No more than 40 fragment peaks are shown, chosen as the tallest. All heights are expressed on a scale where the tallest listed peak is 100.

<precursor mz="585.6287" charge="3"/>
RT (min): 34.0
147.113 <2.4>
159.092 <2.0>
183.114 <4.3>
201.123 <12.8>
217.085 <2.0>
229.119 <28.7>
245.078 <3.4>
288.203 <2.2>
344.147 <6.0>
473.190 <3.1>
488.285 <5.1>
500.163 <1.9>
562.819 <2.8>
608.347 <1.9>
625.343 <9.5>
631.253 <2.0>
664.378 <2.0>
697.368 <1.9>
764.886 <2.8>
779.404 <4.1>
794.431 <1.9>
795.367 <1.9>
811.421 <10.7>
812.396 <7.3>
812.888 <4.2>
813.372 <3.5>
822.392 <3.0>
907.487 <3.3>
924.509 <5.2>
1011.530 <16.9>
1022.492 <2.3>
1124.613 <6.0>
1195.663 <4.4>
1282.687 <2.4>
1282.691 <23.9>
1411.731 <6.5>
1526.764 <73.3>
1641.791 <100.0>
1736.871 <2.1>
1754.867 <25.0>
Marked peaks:
mz,ion
1641.791,y_14
1526.764,y_13
229.119,b_2
1754.867,prec
1282.691,y_11
1011.530,y_8
201.123,a_2
811.421,y_6
625.343,y_5
812.396,y_14-H2O(2+)
1411.731,y_12
1124.613,y_9
344.147,b_3
924.509,y_7
488.285,y_4
1195.663,y_10
812.888,y_14-NH3(2+)
813.372,b_8-H2O
245.078,DE internal
907.487,y_7-NH3
473.190,b_4
562.819,y_9(2+)
147.113,y_1
631.253,b_6
159.092,immonium W
697.368,y_12-H2O(2+)
Sequences that fit:
  IDDESALSLWHNNLK - 99%
Mods: none
Calculated monoisotopic mass: 1753.8635 Da
Bonds covered: 12 of 14
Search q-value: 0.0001
Protein: fructokinase (CEY00_Acc00297, A0A2R6S0S8)
Taxon: Actinidia chinensis
Order taken from the database: N12-L14

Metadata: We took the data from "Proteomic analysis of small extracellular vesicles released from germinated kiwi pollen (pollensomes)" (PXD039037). The analysed material came from Actinidia chinensis. Sample details: material: extracellular vesicles from pollen; treatment: germinated pollen; medium: germination medium (10% sucrose, boric acid, calcium nitrate). The digest was prepared with trypsin. Which instrument? TripleTOF 6600.